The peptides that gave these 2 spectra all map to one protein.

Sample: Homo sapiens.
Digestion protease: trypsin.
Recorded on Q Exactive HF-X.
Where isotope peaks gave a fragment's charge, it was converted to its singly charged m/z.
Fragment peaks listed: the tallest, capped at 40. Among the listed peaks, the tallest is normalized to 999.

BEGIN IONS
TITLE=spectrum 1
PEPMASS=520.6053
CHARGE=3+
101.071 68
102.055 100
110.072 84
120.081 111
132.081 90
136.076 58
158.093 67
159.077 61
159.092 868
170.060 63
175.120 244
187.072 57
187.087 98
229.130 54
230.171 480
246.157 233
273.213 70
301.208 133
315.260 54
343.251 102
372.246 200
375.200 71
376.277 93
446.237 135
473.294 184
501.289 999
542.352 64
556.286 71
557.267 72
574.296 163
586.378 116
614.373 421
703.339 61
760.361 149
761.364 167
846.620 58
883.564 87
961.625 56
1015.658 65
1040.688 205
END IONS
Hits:
* [TMT6plex]-AAELWGEQAEAR (99%)
Annotation: imm(Q) 101.071, imm(E) 102.055, y1-NH3 158.093, GE-CO internal 159.077, imm(W) 159.092, y1 175.120, GE internal 187.072, y2-NH3 229.130, cleaved tag 230.171, y2 246.157, a1 273.213, b1 301.208, b2 372.246, y3 375.200, y4 446.237, a3 473.294, b3 501.289, y5-H2O 556.286, y5-NH3 557.267, y5 574.296, a4 586.378, b4 614.373, y6 703.339, y7 760.361

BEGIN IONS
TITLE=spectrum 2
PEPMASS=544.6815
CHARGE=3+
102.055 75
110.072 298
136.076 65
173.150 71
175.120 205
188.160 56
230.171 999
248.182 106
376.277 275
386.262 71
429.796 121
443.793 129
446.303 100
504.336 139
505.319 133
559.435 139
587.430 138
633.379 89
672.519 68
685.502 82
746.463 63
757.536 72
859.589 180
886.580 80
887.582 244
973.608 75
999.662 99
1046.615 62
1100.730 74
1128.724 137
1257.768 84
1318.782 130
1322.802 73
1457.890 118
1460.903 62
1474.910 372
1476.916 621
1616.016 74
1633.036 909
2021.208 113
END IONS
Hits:
* [TMT6plex]-K[TMT6plex]LGELQEK[TMT6plex] (99%)
Annotation: imm(E) 102.055, cleaved tag 230.171, y1 376.277, b4++ 443.793, y2 505.319, a1 559.435, b1 587.430, y3 633.379, a2 672.519, y4 746.463, b3 757.536, b4 886.580, b5 999.662

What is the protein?
Golgin subfamily A member 2 (GOLGA2, Q08379).

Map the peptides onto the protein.
AAELWGEQAEAR (510-521), KLGELQEK (583-590).

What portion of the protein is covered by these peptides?
2% coverage, from 20 of 1002 residues.